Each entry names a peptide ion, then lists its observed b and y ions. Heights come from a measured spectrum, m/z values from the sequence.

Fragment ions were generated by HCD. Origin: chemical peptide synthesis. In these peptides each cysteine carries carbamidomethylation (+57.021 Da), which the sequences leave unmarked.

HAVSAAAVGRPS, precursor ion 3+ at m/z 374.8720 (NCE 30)
203.103 16 y(2)
209.103 23 b(2)
258.150 5 y(5)(2+)
308.172 11 b(3)
329.188 3 y(7)(2+)
359.204 2 y(3)
395.204 7 b(4)
416.225 100 y(4)
466.241 28 b(5)
509.283 6 b(11)(2+)
515.294 49 y(5)
537.278 34 b(6)
586.331 30 y(6)
608.315 14 b(7)
657.368 3 y(7)

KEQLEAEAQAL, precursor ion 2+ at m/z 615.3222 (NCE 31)
132.102 39 y(1)
203.139 51 y(2)
258.145 3 b(2)
314.669 2 b(5)(2+)
331.198 4 y(3)
350.187 4 b(6)(2+)
386.203 8 b(3)
402.235 3 y(4)
414.709 17 b(7)(2+)
450.227 16 b(8)(2+)
499.287 13 b(4)
514.256 5 b(9)(2+)
549.775 7 b(10)(2+)
628.330 27 b(5)
699.367 36 b(6)
828.410 100 b(7)
899.447 62 b(8)
1027.505 37 b(9)
1098.543 11 b(10)

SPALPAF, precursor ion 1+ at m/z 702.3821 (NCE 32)
166.086 1 y(1)
185.092 13 b(2)
237.123 7 y(2)
256.129 100 b(3)
334.176 63 y(3)
369.213 21 b(4)
447.260 6 y(4)
466.266 2 b(5)
537.303 1 b(6)

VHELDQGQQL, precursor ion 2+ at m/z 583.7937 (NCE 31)
132.102 25 y(1)
237.135 61 b(2)
260.160 39 y(2)
361.677 14 b(6)(2+)
366.177 86 b(3)
390.188 40 b(7)(2+)
454.217 21 b(8)(2+)
479.261 41 b(4)
518.246 14 b(9)(2+)
594.288 100 b(5)
722.347 93 b(6)
779.368 72 b(7)
907.427 94 b(8)
1035.485 20 b(9)

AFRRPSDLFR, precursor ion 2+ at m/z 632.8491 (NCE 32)
175.119 46 y(1)
375.214 15 b(3)
415.717 23 b(7)(2+)
435.271 100 y(3)
531.315 15 b(4)
545.793 8 b(9)(2+)
734.383 31 y(6)
830.427 31 b(7)
890.484 8 y(7)

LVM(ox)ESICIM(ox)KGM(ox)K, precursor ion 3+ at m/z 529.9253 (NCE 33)
147.113 22 y(1)
213.160 46 b(2)
294.148 15 y(2)
351.170 19 y(3)
360.195 12 b(3)
450.211 17 y(7)(2+)
479.265 17 y(4)
506.753 8 y(8)(2+)
550.269 29 y(9)(2+)
576.270 3 b(5)
614.790 28 y(10)(2+)
626.300 26 y(5)
688.308 100 y(11)(2+)
737.842 25 y(12)(2+)
739.384 12 y(6)
899.415 35 y(7)
1012.499 12 y(8)
1099.531 18 y(9)
1228.573 4 y(10)

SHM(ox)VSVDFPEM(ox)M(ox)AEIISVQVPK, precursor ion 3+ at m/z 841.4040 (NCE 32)
147.113 19 y(1)
225.098 24 b(2)
244.166 100 y(2)
343.234 10 y(3)
372.134 21 b(3)
471.202 26 b(4)
471.293 11 y(4)
558.234 9 b(5)
570.361 10 y(5)
573.250 12 b(10)(2+)
646.768 13 b(11)(2+)
657.393 26 y(6)
772.329 40 b(7)
802.407 12 y(14)(2+)
883.561 29 y(8)
919.398 59 b(8)
1012.604 32 y(9)
1076.039 11 y(19)(2+)
1083.641 17 y(10)
1145.493 10 b(10)
1292.529 7 b(11)

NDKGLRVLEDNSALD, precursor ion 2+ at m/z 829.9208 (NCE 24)
230.077 3 b(2)
247.129 14 y(2)
318.166 2 y(3)
358.172 2 b(3)
405.198 3 y(4)
415.194 2 b(4)
513.291 3 b(9)(2+)
519.241 4 y(5)
528.278 4 b(5)
570.804 3 b(10)(2+)
627.826 6 b(11)(2+)
634.268 2 y(6)
671.341 22 b(12)(2+)
706.860 99 b(13)(2+)
715.386 12 y(13)(2+)
763.402 100 b(14)(2+)
772.899 5 y(14)(2+)
783.447 5 b(7)
896.531 12 b(8)
1025.574 7 b(9)
1131.564 2 y(10)
1140.601 10 b(10)
1254.644 4 b(11)
1301.670 7 y(12)
1341.676 4 b(12)
1412.713 11 b(13)

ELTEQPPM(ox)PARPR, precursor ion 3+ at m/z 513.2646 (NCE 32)
175.119 1 y(1)
243.134 8 b(2)
272.172 2 y(2)
298.685 3 y(5)(2+)
344.182 1 b(3)
372.203 3 y(6)(2+)
420.729 18 y(7)(2+)
469.255 100 y(8)(2+)
533.285 16 y(9)(2+)
596.363 5 y(5)
597.806 12 y(10)(2+)
648.330 27 y(11)(2+)
840.451 2 y(7)

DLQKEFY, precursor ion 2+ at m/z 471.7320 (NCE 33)
182.081 100 y(1)
229.118 15 b(2)
329.150 10 y(2)
357.177 7 b(3)
485.272 3 b(4)
586.287 16 y(4)
614.314 17 b(5)
714.346 9 y(5)
761.383 7 b(6)

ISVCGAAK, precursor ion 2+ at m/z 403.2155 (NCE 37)
147.113 29 y(1)
201.123 27 b(2)
218.150 55 y(2)
253.623 1 y(5)(2+)
289.187 26 y(3)
346.208 65 y(4)
506.239 100 y(5)
605.308 37 y(6)
692.340 76 y(7)